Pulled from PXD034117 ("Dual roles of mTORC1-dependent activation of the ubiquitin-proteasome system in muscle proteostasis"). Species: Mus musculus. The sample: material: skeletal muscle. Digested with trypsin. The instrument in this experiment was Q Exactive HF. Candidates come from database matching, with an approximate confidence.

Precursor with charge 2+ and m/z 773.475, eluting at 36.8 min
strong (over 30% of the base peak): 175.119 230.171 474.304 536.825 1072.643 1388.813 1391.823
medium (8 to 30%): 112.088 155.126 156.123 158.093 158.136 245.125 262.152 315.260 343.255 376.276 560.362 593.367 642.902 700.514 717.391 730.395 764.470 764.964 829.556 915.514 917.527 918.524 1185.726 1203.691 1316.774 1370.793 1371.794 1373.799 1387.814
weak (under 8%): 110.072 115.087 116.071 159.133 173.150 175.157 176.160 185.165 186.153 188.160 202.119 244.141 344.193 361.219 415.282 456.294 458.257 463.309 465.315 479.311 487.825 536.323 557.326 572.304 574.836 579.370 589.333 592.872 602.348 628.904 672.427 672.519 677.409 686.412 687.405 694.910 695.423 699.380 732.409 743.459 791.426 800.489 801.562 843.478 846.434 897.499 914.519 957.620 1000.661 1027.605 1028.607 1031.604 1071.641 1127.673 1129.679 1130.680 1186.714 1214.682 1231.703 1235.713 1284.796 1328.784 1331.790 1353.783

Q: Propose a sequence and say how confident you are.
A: {"[TMT6plex]-IK[TMT6plex]EQDLVSR": 0.99}

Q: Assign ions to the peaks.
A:
| m/z | ion |
|---|---|
| 474.304 | y4 |
| 536.825 | b5^2 |
| 230.171 | intact tag |
| 175.119 | y1 |
| 1072.643 | b5 |
| 593.367 | b6^2 |
| 717.391 | y6 |
| 764.964 | parent-NH3^2 |
| 315.260 | a1 |
| 642.902 | b7^2 |
| 343.255 | b1 |
| 245.125 | y2-NH3 |
| 262.152 | y2 |
| 730.395 | int(K[TMT6plex]EQD) |
| 112.088 | Imm-R-NH3 |
| 829.556 | b3 |
| 1203.691 | y8 |
| 158.093 | y1-NH3 |
| 764.470 | parent-H2O^2 |
| 700.514 | b2 |
| 1185.726 | b6 |
| 846.434 | y7 |
| 361.219 | y3 |
| 589.333 | y5 |
| 801.562 | a3 |
| 456.294 | y4-H2O |
| 602.348 | y8^2 |
| 957.620 | b4 |
| 572.304 | y5-NH3 |
| 672.519 | a2 |
| 1284.796 | b7 |
| 479.311 | b4^2 |
| 344.193 | y3-NH3 |
| 677.409 | b8-H2O^2 |
| 244.141 | y2-H2O |
| 686.412 | b8^2 |
| 699.380 | y6-H2O |

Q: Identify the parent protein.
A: Titin (Ttn, A2ASS6), residues 621 to 629.

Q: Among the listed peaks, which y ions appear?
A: y1, y2, y3, y4, y5, y6, y7 and y8.

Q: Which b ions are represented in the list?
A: b1, b2, b3, b4, b5, b6, b7 and b8.